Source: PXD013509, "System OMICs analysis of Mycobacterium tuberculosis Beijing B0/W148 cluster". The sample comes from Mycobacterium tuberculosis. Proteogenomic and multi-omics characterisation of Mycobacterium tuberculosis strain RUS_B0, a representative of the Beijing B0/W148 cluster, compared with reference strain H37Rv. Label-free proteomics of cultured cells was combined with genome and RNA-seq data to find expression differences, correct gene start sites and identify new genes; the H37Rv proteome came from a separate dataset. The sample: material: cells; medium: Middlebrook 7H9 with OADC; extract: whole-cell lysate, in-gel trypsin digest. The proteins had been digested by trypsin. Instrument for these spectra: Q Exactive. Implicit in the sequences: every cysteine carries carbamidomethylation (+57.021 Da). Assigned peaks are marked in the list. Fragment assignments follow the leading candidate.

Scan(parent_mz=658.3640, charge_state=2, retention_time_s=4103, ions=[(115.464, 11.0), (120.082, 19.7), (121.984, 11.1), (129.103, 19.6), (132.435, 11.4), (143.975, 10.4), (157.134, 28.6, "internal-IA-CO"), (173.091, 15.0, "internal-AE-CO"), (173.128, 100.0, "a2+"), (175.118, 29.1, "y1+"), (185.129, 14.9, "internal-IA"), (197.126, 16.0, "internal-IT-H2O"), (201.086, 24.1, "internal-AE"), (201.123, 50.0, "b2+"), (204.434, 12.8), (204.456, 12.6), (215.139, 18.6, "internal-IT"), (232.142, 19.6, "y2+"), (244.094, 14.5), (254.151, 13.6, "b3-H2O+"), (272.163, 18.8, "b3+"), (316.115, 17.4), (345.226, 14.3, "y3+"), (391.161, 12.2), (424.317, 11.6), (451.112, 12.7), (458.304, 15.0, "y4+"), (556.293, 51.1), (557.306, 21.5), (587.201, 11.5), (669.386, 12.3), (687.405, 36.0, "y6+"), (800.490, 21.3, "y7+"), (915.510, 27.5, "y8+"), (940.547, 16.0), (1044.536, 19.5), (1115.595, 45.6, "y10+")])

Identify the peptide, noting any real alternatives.
SIAEDITQLIGR (0.99)

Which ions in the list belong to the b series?
b2 and b3.